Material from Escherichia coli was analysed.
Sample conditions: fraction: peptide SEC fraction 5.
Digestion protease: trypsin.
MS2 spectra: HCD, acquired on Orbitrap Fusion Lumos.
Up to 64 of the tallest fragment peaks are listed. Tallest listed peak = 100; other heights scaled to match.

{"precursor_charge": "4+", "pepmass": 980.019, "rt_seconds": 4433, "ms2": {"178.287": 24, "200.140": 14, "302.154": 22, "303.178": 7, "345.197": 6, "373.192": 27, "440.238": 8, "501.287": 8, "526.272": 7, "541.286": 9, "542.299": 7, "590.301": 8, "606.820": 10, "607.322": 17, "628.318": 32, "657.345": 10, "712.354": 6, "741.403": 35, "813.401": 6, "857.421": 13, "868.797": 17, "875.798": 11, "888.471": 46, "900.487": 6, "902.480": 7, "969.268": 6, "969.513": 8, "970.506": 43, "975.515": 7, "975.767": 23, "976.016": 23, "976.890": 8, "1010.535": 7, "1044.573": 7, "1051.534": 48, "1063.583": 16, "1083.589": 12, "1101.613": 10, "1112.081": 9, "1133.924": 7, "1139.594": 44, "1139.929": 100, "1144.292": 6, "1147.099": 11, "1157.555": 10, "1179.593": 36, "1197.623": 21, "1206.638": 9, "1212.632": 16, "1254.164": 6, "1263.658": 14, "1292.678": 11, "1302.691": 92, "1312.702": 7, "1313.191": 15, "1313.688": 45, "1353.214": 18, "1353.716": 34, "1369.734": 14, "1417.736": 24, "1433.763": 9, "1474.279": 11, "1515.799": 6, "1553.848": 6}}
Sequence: GLMAKPDGSIIETPITANFREGLNVLQYFISTHGAR
Confidence: 0.99
Calculated monoisotopic mass: 3916.0305 Da; Intensity explained: 86%; Bonds covered: 22 of 35; Source protein: DNA-directed RNA polymerase subunit beta' (rpoC, P0A8T8); Observed mass: 3916.047 Da; Residues whose order the peaks leave open: G1-M3, P6-S9, A17-L23, G34-R36
Annotated peaks:
ion	m/z
y3	303.18
y4	440.24
y5	541.29
y6	628.32
y7	741.40
y8	888.47
y9	1051.53
y9²⁺	526.27
y10	1179.59
y10²⁺	590.30
y11	1292.68
y20²⁺	1147.10
y21²⁺	1197.62
y22²⁺	1254.16
y23²⁺	1302.69
y23³⁺	868.80
y24²⁺	1353.21
y24³⁺	902.48
y25²⁺	1417.74
y26²⁺	1474.28
y31³⁺	1139.59
b3	302.15
b4	373.19
b5	501.29
b9	857.42
b10	970.51
b11	1083.59
b11²⁺	542.30
b12	1212.63
b12²⁺	606.82
b13	1313.69
b13²⁺	657.35
b23²⁺	1206.64
b24²⁺	1263.66
b25²⁺	1313.19
b25³⁺	875.80
b26²⁺	1369.73
b27²⁺	1433.76
b28³⁺	1010.54
a4	345.20
p-H2O⁴⁺	975.52
p-NH3⁴⁺	975.77
internal-AK	200.14
p-NH3⁴⁺+i	976.02
y31³⁺+i	1139.93
y24²⁺+i	1353.72